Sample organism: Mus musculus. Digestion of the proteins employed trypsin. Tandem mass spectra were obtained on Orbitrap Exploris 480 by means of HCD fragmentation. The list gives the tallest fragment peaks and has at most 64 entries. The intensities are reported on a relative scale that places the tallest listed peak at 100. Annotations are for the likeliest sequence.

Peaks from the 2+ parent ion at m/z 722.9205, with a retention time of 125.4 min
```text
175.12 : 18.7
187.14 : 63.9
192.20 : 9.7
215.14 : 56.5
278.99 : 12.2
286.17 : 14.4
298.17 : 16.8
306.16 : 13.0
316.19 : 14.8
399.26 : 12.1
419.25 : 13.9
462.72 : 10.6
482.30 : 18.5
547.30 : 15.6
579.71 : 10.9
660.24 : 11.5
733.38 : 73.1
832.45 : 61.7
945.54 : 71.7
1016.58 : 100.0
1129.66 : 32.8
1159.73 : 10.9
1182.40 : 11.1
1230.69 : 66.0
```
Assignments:
  175.12 y1
  306.16 y2
  419.25 y3
  547.30 y4
  733.38 y5
  832.45 y6
  945.54 y7
  1016.58 y8
  1129.66 y9
  1230.69 y10
  215.14 b2
  316.19 b3
  298.17 b3-H2O
  482.30 b5-H2O
  187.14 a2
  286.17 internal TLA
  399.26 internal LTLA
Assignment: TLTLALVWQLMR
Posterior probability: 0.99
Calculated monoisotopic mass: 1443.8272 Da
Share of listed intensity explained: 90%
Bonds covered: 10 of 11
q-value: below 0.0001
Precursor neutral mass: 1443.826 Da
Residues the ladder does not order: T1-L2